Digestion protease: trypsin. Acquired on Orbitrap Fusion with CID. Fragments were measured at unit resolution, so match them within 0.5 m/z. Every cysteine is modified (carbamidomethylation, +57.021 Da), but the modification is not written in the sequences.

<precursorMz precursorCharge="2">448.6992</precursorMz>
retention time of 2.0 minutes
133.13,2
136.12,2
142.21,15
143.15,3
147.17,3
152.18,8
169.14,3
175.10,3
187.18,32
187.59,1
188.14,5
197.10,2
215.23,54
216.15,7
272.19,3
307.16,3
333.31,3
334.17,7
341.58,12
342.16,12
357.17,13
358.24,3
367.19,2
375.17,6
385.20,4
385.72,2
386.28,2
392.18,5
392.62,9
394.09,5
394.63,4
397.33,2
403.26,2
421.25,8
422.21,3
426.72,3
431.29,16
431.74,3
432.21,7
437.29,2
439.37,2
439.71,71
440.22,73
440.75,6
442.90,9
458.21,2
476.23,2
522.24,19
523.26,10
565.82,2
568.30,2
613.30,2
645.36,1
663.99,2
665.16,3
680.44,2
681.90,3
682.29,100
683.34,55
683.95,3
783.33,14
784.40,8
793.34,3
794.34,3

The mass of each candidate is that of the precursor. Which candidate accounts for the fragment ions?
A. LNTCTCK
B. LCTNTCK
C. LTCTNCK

Answer: C

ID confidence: 99%
Peak identities: 147.17 -> y(1) +K; 307.16 -> y(2) +C; 421.25 -> y(3) +N; 522.24 -> y(4) +T; 682.29 -> y(5) +C; 341.58 -> y(5)^2+; 783.33 -> y(6) +T; 392.62 -> y(6)^2+; 215.23 -> b(2) +LT; 375.17 -> b(3) +C; 476.23 -> b(4) +T; 403.26 -> y(3)-H2O; 197.10 -> b(2)-H2O; 357.17 -> b(3)-H2O; 458.21 -> b(4)-H2O; 187.18 -> a(2); 439.71 -> precursor-H2O^2+; 358.24 -> b(3)-H2O isotope; 422.21 -> y(3) isotope; 683.34 -> y(5) isotope; 784.40 -> y(6) isotope